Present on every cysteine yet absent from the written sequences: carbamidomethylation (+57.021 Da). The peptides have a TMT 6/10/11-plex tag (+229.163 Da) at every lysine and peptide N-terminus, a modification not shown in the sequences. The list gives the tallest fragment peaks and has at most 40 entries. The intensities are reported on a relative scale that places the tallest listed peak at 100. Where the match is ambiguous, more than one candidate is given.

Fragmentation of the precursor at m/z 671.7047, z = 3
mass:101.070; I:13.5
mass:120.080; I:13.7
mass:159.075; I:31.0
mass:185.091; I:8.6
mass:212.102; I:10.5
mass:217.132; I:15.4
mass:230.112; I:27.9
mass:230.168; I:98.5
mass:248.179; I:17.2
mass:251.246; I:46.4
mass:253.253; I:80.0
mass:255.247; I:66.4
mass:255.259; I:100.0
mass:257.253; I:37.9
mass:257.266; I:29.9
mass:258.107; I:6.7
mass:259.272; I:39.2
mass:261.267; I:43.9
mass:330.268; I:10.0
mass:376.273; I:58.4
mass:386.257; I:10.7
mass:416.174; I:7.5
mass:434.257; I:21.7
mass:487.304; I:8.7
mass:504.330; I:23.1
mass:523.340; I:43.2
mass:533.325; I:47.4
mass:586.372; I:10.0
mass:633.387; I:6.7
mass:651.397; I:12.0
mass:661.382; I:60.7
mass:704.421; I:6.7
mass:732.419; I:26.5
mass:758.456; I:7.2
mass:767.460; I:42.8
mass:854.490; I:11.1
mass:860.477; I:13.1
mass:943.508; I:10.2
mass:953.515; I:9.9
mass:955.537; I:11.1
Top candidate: FGVQAQTVSTNFQK (almost certain)
Monoisotopic mass: 2012.1097 Da
Precursor mass error: -8.6 ppm
Explained intensity: 38%
Bonds covered: 9 of 13
Source protein: Proteasome subunit beta (MGAL_10B071160, A0A8B6BEW3)
Residues: 28-41
Species: Mytilus galloprovincialis
Order not shown by the fragments: F1-G2, T7-V8, S9-N11
Interpreted peaks: 101.070 Q immonium | 120.080 F immonium | 230.168 intact tag | 376.273 y1 | 434.257 b2 | 487.304 y2-NH3 | 504.330 y2 | 533.325 b3 | 633.387 y3-H2O | 651.397 y3 | 661.382 b4 | 704.421 a5 | 732.419 b5 | 860.477 b6 | 943.508 b7-H2O | 953.515 y6

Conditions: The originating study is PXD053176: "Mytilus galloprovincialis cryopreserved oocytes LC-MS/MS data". Taxonomy: Mytilus galloprovincialis. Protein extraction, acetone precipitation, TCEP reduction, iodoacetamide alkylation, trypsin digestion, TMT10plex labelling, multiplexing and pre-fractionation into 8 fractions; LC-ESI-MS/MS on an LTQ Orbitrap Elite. The sample: material: oocytes; multiplexed conditions: seawater control, DMSO 1.5 M, ethylene glycol 1.5 M, each cryoprotectant with flash freezing or monitored slow freezing; fraction: 7. Digestion: trypsin. Spectra were acquired on LTQ Orbitrap Elite.